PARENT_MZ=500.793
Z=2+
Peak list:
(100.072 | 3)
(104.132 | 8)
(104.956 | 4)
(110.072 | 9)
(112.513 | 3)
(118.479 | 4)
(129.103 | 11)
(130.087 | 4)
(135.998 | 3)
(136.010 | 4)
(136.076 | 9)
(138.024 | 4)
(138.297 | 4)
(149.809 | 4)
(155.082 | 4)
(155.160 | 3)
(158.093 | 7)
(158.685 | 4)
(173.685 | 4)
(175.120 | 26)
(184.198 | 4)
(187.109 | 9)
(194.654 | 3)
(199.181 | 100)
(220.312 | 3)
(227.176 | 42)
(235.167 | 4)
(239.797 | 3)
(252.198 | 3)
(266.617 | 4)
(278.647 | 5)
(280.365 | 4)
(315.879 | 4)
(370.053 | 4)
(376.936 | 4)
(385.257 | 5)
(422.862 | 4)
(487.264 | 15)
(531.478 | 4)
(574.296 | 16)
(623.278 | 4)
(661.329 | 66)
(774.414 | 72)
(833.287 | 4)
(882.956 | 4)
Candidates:
1) LIISSPSQR (confidence 99%)
Mods: none | Theoretical neutral mass: 999.5713 Da | Share of listed intensity explained: 68% | Backbone bonds with an ion: 5 of 8 | Species: Mus musculus | Observed mass: 999.571 Da | Stretches of unproven order: P6-Q8
Peak assignments: 175.120 -> y1 +R; 487.264 -> y4 +PSQ; 574.296 -> y5 +S; 661.329 -> y6 +S; 774.414 -> y7 +I; 227.176 -> b2 +LI; 158.093 -> y1-17; 278.647 -> y5-18^2; 199.181 -> a2

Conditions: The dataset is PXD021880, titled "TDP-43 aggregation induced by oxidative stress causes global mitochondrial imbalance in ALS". This one is from Mus musculus. Cleaved with trypsin. The spectra were recorded on Q Exactive HF. These are deconvoluted peaks, so an ion of higher charge, the precursor included, can appear at its 1+ m/z.